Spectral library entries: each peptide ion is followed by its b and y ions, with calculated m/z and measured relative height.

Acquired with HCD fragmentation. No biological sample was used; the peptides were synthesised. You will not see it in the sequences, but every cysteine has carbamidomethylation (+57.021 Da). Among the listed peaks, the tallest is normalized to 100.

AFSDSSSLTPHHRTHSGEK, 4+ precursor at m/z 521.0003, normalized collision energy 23
219.11(16.0) b2;306.14(2.0) b3;395.87(1.0) y10+++;476.24(1.0) y8++;496.26(1.0) y13+++;525.27(4.0) y14+++
554.28(12.0) y15+++;592.62(12.0) y16+++;593.30(14.0) y10++;621.63(100.0) y17+++;643.82(7.0) y11++;670.65(6.0) y18+++
700.36(4.0) y12++;743.88(7.0) y13++;787.40(8.0) y14++;830.91(11.0) y15++;888.42(2.0) y16++

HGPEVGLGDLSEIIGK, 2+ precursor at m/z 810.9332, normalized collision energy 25
147.11(20.0) y1;195.09(86.0) b2;204.13(87.0) y2;317.22(73.0) y3;421.18(11.0) b4;430.30(23.0) y4
488.25(11.0) b10++;520.25(55.0) b5;577.27(7.0) b6;596.29(10.0) b12++;600.85(7.0) y12++;646.38(12.0) y6
652.83(23.0) b13++;690.36(24.0) b7;713.89(45.0) y14++;742.40(100.0) y15++;759.46(33.0) y7;862.41(36.0) b9
931.51(46.0) y9;975.49(11.0) b10;1044.59(12.0) y10;1101.61(87.0) y11;1191.56(62.0) b12;1200.68(34.0) y12
1304.65(78.0) b13;1417.73(67.0) b14;1426.78(95.0) y14;1474.75(9.0) b15;1483.80(42.0) y15

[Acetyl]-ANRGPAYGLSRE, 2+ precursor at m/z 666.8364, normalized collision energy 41
148.06(19.0) y1;228.10(32.0) b2;304.16(22.0) y2;305.16(7.0) b6++;384.20(100.0) b3;386.69(5.0) b7++
391.19(22.0) y3;415.20(4.0) b8++;441.22(36.0) b4;446.73(7.0) y8++;471.74(1.0) b9++;504.28(7.0) y4
538.27(2.0) b5;553.29(4.0) y10++;561.30(54.0) y5;593.31(28.0) b11++;609.31(74.0) b6;610.31(16.0) y11++
724.36(34.0) y6;772.37(15.0) b7;795.40(22.0) y7;829.40(73.0) b8;892.45(44.0) y8;942.48(16.0) b9
949.47(67.0) y9;1029.51(9.0) b10

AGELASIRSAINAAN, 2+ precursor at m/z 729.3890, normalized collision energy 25
129.07(3.0) b2;133.06(27.0) y1;204.10(29.0) y2;258.11(22.0) b3;275.14(13.0) y3;371.19(15.0) b4
389.18(17.0) y4;442.23(16.0) b5;443.24(2.0) b9++;478.76(4.0) b10++;502.26(6.0) y5;529.26(5.0) b6
535.30(7.0) b11++;592.33(53.0) b12++;627.84(100.0) b13++;642.35(10.0) b7;660.33(2.0) y7;663.36(23.0) b14++
798.45(8.0) b8;816.43(10.0) y8;885.48(5.0) b9;929.52(6.0) y9;956.52(15.0) b10;1016.55(17.0) y10
1069.60(32.0) b11;1087.59(12.0) y11;1183.64(14.0) b12;1200.67(2.0) y12;1254.68(16.0) b13;1325.72(9.0) b14

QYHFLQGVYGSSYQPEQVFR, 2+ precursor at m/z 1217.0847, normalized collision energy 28
175.12(10.0) y1;322.19(15.0) y2;421.26(10.0) y3;429.19(50.0) b3;549.31(15.0) y4;576.26(30.0) b4
689.34(40.0) b5;775.41(90.0) y6;817.40(40.0) b6;874.42(15.0) b7;903.47(20.0) y7;973.49(45.0) b8
1066.53(10.0) y8;1071.52(100.0) y18++;1136.55(20.0) b9;1153.56(25.0) y9;1240.60(20.0) y10;1297.62(55.0) y11
1460.68(65.0) y12;1559.75(5.0) y13;1616.77(35.0) y14;1658.76(10.0) b14;1744.83(20.0) y15;1857.91(10.0) y16

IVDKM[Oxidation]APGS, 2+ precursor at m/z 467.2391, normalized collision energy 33
106.05(11.0) y1;163.07(2.0) y2;213.16(36.0) b2;260.12(86.0) y3;328.19(4.0) b3;331.16(19.0) y4
337.68(3.0) b6++;410.70(7.0) y8++;456.28(5.0) b4;478.20(9.0) y5;603.32(4.0) b5;606.29(17.0) y6
674.35(26.0) b6;721.32(100.0) y7;820.39(39.0) y8

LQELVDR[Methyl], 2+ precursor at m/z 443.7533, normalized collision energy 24
189.13(6.0) y1;242.15(41.0) b2;258.66(2.0) y4++;304.16(8.0) y2;371.19(9.0) b3;403.23(13.0) y3
484.28(2.0) b4;516.31(21.0) y4;645.36(100.0) y5;773.42(10.0) y6

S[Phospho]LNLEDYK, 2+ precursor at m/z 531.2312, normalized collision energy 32
147.11(32.0) y1;281.09(5.0) b2;310.18(100.0) y2;391.19(6.0) y6++;395.13(4.0) b3;425.20(19.0) y3
554.25(38.0) y4;667.33(70.0) y5;781.37(84.0) y6;894.46(8.0) y7

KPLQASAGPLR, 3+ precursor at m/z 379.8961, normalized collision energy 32
175.12(32.0) y1;193.13(28.0) y3++;221.64(8.0) y4++;226.15(12.0) b2;234.15(7.0) b4++;269.67(1.0) b5++
288.20(24.0) y2;313.19(5.0) b6++;339.24(16.0) b3;385.26(48.0) y3;442.28(100.0) y4;467.30(18.0) b4
513.31(70.0) y5;538.33(24.0) b5;600.35(24.0) y6;625.37(10.0) b6;671.38(7.0) y7;696.40(1.0) b7

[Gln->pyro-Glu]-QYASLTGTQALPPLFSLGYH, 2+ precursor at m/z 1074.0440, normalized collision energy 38
156.08(68.0) y1;275.10(14.0) b2;319.14(17.0) y2;346.14(35.0) b3;376.16(36.0) y3;433.17(58.0) b4
489.25(19.0) y4;546.26(13.0) b5;576.28(29.0) y5;647.30(40.0) b6;704.33(4.0) b7;723.35(20.0) y6
805.37(4.0) b8;836.43(7.0) y7;933.48(21.0) y8;1004.47(7.0) b10;1030.54(100.0) y9;1143.62(4.0) y10

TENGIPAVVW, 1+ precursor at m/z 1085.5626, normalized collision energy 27
205.10(2.0) y1;231.10(2.0) b2;304.17(6.0) y2;345.14(2.0) b3;402.16(15.0) b4;403.23(2.0) y3
515.25(15.0) b5;571.32(100.0) y5;612.30(2.0) b6;683.34(5.0) b7;684.41(1.0) y6;782.40(11.0) b8
881.47(7.0) b9

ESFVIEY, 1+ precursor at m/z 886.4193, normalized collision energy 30
217.08(12.0) b2;311.12(5.0) y2;364.15(100.0) b3;424.21(6.0) y3;463.22(57.0) b4;576.30(6.0) b5